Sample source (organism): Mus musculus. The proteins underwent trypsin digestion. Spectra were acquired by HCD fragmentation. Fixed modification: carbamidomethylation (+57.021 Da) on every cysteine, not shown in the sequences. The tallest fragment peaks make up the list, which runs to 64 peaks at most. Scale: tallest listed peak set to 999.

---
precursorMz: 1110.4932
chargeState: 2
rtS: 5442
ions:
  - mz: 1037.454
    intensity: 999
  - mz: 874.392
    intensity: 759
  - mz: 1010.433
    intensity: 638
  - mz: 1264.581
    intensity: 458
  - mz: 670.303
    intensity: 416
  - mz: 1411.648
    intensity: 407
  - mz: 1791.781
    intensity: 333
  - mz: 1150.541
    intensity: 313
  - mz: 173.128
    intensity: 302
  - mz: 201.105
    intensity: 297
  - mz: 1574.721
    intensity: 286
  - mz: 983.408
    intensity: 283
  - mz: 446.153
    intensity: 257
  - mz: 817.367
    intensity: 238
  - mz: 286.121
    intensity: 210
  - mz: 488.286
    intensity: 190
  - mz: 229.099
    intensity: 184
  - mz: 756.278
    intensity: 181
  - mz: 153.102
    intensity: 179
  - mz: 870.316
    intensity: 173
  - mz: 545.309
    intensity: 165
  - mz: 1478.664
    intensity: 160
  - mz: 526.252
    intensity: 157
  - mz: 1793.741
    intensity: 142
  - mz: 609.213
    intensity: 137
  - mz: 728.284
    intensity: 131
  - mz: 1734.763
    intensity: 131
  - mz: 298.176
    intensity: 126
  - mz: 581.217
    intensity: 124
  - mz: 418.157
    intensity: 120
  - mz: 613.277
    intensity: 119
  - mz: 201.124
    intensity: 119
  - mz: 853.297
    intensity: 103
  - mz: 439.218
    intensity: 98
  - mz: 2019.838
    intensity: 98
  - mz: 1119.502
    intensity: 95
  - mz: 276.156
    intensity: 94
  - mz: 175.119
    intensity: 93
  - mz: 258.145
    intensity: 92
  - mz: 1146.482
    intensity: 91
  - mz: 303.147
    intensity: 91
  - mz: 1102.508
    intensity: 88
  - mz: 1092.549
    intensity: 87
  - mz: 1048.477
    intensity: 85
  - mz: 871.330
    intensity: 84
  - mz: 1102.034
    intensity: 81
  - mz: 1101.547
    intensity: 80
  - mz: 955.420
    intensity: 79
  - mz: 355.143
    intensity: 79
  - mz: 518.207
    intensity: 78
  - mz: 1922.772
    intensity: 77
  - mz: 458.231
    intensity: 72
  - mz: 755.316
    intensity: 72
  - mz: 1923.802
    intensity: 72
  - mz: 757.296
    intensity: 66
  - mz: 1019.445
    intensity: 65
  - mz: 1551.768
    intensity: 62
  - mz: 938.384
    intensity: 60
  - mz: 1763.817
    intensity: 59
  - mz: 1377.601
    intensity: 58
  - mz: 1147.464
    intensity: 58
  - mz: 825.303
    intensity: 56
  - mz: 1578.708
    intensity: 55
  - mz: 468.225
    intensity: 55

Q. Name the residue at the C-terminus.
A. Lysine (K)

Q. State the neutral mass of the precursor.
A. 2218.972 Da, which is the difference m/z − 1.00728 multiplied by 2.

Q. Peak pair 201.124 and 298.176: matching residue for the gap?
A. The spacing of 97.052 matches proline (P), whose residue mass is 97.053.

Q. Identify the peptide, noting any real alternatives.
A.
  SLPMGCYFNIYGFGSSYEK: 0.99

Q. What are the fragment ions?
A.
276.156  y2
439.218  y3
526.252  y4
613.277  y5
670.303  y6
817.367  y7
874.392  y8
1037.454  y9
1150.541  y10
1264.581  y11
1411.648  y12
1574.721  y13
1734.763  y14
1791.781  y15
2019.838  y17
1010.433  y17++
201.124  b2
298.176  b3
258.145  y2-H2O
1019.445  y9-H2O
468.225  b5-H2O
938.384  b8-H2O
173.128  a2
201.105  int PM-CO
229.099  int PM
286.121  int PMG
446.153  int PMGC
609.213  int PMGCY
756.278  int PMGCYF

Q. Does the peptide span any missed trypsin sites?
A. No.